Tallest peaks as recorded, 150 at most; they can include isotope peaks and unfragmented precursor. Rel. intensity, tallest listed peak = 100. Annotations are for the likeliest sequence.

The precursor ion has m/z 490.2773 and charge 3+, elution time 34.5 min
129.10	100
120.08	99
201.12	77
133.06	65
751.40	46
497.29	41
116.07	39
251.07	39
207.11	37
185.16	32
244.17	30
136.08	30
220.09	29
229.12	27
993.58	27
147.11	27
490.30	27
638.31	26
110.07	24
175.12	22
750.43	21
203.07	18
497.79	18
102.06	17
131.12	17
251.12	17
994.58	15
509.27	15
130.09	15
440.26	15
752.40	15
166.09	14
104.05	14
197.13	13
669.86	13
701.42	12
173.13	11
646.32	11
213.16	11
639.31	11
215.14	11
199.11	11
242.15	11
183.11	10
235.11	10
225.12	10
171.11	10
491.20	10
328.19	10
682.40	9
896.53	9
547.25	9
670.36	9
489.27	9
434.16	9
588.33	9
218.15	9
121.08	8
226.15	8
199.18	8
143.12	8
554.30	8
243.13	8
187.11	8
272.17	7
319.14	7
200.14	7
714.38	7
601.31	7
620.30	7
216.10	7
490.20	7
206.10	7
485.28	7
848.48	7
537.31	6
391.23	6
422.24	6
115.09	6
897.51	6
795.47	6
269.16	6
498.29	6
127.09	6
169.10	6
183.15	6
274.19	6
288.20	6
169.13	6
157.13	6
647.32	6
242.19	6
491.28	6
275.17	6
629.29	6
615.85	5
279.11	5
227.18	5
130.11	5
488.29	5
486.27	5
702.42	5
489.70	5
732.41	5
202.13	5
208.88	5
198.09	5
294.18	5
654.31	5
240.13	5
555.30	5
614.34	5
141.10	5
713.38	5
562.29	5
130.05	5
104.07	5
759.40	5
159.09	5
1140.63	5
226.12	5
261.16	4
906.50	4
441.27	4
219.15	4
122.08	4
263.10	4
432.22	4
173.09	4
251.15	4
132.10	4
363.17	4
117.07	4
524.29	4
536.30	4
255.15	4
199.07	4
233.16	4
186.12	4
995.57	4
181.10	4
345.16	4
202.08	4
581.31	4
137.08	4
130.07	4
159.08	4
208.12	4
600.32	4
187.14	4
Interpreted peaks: 120.08 [imm. F] | 121.08 [imm. F isotope] | 129.10 [y(1)-H2O] | 130.09 [y(1)-NH3] | 136.08 [imm. Y] | 137.08 [imm. Y isotope] | 147.11 [y(1)] | 225.12 [b(2)-NH3] | 226.15 [y(2)-H2O] | 242.15 [b(2)] | 244.17 [y(2)] | 345.16 [internal-QSF-H2O] | 363.17 [internal-QSF] | 391.23 [y(3)] | 488.29 [y(8)-H2O++] | 497.29 [y(8)++] | 497.79 [y(8)++ isotope] | 498.29 [y(8)++ 2nd isotope] | 554.30 [y(4)] | 555.30 [y(4) isotope] | 614.34 [y(10)++] | 669.86 [y(11)-NH3++] | 670.36 [y(11)-NH3++ isotope] | 795.47 [y(6)] | 896.53 [y(7)] | 897.51 [b(8)-H2O] | 993.58 [y(8)] | 994.58 [y(8) isotope]
Plausible peptides:
#1 IQSFPTLKYFPK - firm, 99%
Calculated monoisotopic mass: 1467.8126 Da | Error: -1.7 ppm | Matched intensity: 29% | Bonds covered: 8 of 11 | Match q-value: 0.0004 | Order taken from the database: I1-Q2, S3-F4, L7-K8

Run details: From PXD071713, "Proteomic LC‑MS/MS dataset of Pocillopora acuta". Species sampled: Pocillopora acuta. Pools of 10 larvae extracted with TFA and neutralised with Tris, reduced (TCEP), alkylated (chloroacetamide), trypsin-digested and C18-desalted. NanoLC on CSH C18 with a 45 min gradient, Q Exactive HF, positive ESI, Top20 DDA. The sample: material: whole larvae (pool of 10); time: planula larva. The enzyme used for digestion was trypsin. Recorded with HCD fragmentation (instrument: Q Exactive HF).